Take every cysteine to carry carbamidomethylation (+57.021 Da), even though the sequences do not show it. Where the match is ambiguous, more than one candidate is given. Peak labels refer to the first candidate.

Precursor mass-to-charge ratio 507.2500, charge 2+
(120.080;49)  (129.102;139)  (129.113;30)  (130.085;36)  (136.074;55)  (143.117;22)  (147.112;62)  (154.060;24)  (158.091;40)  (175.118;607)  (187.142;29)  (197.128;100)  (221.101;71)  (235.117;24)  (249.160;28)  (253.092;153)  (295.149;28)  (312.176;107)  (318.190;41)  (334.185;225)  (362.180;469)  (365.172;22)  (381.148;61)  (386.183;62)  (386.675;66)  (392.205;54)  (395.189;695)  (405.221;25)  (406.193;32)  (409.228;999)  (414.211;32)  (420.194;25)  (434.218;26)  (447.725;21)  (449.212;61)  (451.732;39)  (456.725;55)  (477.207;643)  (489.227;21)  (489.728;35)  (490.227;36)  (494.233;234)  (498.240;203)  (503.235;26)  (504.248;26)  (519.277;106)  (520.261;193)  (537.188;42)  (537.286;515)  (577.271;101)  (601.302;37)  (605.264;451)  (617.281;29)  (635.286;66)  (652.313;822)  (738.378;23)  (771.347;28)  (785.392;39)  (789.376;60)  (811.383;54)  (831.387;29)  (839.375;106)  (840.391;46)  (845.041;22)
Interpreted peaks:
175.12: y(1) +R
312.18: y(2) +H
409.23: y(3) +P
537.29: y(4) +Q
652.31: y(5) +D
789.38: y(6) +H
395.19: y(6)++
451.73: y(7)++ +L
362.18: b(3) +(pyro)-QLH
477.21: b(4) +D
605.26: b(5) +Q
839.38: b(7) +PH
420.19: b(7)++
158.09: y(1)-NH3
295.15: y(2)-NH3
392.21: y(3)-NH3
519.28: y(4)-H2O
520.26: y(4)-NH3
635.29: y(5)-NH3
386.18: y(6)-H2O++
386.68: y(6)-NH3++
197.13: a(2)
334.19: a(3)
449.21: a(4)
577.27: a(5)
811.38: a(7)
498.24: prec-H2O++
235.12: PH internal
253.09: HD internal
381.15: HDQ internal
494.23: LHDQ internal
129.11: immonium R
Candidates:
- (pyro)-QLHDQPHR [0.99]
Modifications: cyclisation to pyroglutamate on the N-terminus
Molecular formula: C43H64N16O13
Calculated monoisotopic mass: 1012.4839 Da
From protein: Vitellogenin-1 (vit-1, P55155)
Location: 1146-1153
Organism: Caenorhabditis elegans
Neutral mass: 1012.485 Da
Order not shown by the fragments: none

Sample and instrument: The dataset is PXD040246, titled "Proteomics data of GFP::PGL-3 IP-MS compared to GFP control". The sample derives from Caenorhabditis elegans. Sample details: material: embryos; treatment: heat stress (26 °C); extract: GFP-Trap immunoprecipitation. The sample was digested using trypsin. Spectra from Orbitrap Exploris 480, fragmentation method HCD.